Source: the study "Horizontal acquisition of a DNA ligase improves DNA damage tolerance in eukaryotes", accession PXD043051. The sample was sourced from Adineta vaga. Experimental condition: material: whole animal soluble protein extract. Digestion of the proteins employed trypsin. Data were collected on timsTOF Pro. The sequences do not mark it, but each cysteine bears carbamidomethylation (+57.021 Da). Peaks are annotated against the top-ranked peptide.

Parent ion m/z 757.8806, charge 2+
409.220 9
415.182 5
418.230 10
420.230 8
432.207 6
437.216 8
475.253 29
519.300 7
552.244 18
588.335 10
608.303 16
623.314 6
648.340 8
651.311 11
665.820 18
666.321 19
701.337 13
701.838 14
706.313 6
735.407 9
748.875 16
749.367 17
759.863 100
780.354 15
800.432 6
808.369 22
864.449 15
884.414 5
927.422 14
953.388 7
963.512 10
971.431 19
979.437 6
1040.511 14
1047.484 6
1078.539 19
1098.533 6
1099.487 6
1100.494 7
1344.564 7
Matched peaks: {"475.253": "y5", "1078.539": "y10", "666.321": "y12 2+ 13C", "552.244": "b5", "665.820": "y12 2+", "749.367": "prec-NH3 2+", "748.875": "prec-H2O 2+", "608.303": "y11 2+", "864.449": "y8", "780.354": "b7", "927.422": "b8", "701.838": "y13 2+ 13C", "1040.511": "b9", "701.337": "y13 2+", "651.311": "b6", "588.335": "y6", "418.230": "y4", "963.512": "y9", "735.407": "y7", "409.220": "a4", "437.216": "b4", "623.314": "a6"}
ID: LADHN[Deamidated]VEFIGPSSK
Confidence in the match: near certain
Elemental formula: C67H103N17O23; Calculated monoisotopic mass: 1513.7413 Da; Mass error: +3.5 ppm; Matched intensity: 56%; Bonds covered: 10 of 13; Neutral mass: 1513.747 Da